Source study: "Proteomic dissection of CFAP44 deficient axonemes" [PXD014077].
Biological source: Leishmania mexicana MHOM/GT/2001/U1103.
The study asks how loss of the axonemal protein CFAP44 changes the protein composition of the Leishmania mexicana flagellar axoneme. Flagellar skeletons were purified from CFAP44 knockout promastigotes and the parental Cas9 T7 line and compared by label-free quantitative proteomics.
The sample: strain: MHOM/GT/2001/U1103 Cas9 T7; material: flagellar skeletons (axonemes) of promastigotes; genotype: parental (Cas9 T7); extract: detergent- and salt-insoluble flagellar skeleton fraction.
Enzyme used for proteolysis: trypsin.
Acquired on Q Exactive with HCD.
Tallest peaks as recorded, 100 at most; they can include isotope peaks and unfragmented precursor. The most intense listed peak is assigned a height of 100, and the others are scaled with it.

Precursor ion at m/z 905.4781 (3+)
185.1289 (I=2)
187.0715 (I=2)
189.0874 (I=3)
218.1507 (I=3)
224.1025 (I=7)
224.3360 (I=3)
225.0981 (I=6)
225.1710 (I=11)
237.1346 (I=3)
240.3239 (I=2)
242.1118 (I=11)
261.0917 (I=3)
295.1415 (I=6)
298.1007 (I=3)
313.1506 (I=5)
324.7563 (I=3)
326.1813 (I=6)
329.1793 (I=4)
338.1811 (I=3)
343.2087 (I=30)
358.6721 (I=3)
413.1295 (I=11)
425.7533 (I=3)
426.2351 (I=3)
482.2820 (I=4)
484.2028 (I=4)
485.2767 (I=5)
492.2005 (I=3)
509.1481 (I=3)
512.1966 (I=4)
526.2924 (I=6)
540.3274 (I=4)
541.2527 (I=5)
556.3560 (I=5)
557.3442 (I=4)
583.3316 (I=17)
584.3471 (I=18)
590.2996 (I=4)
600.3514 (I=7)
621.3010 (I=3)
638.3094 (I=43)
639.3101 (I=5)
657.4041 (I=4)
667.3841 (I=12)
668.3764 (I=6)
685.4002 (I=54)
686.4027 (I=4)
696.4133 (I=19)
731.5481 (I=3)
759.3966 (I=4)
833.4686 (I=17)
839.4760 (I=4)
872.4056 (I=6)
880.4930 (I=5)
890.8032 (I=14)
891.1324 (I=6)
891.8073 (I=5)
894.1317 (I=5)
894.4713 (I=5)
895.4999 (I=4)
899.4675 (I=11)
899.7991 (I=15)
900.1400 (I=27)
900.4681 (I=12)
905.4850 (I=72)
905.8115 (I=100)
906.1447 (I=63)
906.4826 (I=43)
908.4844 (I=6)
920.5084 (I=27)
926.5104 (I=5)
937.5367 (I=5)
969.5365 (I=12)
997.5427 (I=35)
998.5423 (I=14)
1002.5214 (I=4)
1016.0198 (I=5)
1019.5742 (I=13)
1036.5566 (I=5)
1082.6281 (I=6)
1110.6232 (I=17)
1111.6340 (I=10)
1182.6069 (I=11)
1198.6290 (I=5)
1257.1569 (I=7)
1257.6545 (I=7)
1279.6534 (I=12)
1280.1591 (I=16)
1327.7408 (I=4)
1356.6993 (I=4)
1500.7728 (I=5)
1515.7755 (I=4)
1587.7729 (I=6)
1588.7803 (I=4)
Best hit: RLGGTVTPGSALSGTC(cam)YVSHITRPAR - almost certain
Mods: carbamidomethylation on C16; Molecular formula: C115H192N38O36S; Calculated mass: 2713.4082 Da; Matched intensity: 48%; Protein: Cyclophilin (LMXM_16_1200, E9AQT1); Residues whose order the peaks leave open: L2-T5, P8-G9, G14-C16, Y17-V18, H20-I21, T22-R23, P24-R26
What each peak is: 185.13 = internal-AL | 224.10 = internal-PGS-H2O | 225.10 = internal-SH | 242.11 = internal-PGS | 313.15 = internal-PGSA | 326.18 = y3-NH3 | 329.18 = internal-LGGT | 338.18 = internal-SHI | 343.21 = y3 | 425.75 = y7++ | 426.24 = internal-PGSAL | 482.28 = y4-NH3 | 485.28 = b5 | 556.36 = a6 | 583.33 = y5-NH3 | 584.35 = b6 | 600.35 = y5 | 657.40 = a7 | 667.38 = b7-H2O | 668.38 = b7-NH3 | 685.40 = b7 | 686.40 = b7 13C | 696.41 = y6-NH3 | 759.40 = y13++ | 833.47 = y7-NH3 | 839.48 = b9 | 899.47 = precursor-H2O+++ | 899.80 = precursor-H2O+++ 13C | 900.14 = precursor-H2O+++ 13C2 | 900.47 = precursor-H2O+++ 13C3 | 908.48 = b10-H2O | 920.51 = y8-NH3 | 926.51 = b10 | 937.54 = y8 | 997.54 = b11 | 998.54 = b11 13C | 1019.57 = y9-NH3 | 1082.63 = a12 | 1110.62 = b12 | 1111.63 = b12 13C | 1279.65 = y25++ | 1280.16 = y25++ 13C | 1515.78 = b16 | 1587.77 = y14-NH3 | 1588.78 = y14-NH3 13C